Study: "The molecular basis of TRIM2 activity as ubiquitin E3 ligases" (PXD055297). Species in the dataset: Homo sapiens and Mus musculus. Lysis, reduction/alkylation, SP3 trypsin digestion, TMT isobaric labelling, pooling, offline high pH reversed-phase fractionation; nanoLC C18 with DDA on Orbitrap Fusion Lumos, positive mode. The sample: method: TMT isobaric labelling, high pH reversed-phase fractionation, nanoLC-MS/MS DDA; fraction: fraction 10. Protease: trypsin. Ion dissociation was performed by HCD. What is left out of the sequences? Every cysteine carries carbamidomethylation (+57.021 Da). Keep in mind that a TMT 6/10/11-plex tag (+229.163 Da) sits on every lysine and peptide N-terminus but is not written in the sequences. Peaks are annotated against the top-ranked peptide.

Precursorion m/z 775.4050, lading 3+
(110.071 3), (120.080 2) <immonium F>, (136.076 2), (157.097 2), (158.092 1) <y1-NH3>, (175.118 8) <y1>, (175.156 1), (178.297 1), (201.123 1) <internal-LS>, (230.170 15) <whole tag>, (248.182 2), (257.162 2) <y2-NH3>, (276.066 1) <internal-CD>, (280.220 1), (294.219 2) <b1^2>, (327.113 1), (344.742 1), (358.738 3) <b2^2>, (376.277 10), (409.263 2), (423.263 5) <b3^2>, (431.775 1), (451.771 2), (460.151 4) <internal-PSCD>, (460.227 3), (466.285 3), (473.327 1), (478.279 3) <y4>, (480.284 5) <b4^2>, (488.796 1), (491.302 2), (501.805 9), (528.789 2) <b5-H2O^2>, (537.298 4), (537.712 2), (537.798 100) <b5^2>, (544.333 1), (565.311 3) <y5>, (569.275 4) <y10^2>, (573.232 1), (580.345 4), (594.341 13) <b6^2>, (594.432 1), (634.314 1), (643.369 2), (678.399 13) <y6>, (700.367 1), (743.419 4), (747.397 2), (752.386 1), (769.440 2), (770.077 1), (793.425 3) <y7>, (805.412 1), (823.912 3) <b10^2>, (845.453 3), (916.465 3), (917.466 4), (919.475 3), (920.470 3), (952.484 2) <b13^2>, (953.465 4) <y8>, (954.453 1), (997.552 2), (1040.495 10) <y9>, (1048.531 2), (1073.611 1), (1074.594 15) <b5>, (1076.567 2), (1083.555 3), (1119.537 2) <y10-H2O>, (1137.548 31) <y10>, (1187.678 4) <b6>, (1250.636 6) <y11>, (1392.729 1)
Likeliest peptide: KEENDIPSCDLSGFVR 99%
Chemical formula: C94[13C]8H164N24[15N]2O33S
Precursor mass error: +2.1 ppm
Backbone bonds with an ion: 14 of 15
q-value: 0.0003
Measured neutral mass: 2323.193 Da
Order taken from the database: F14-V15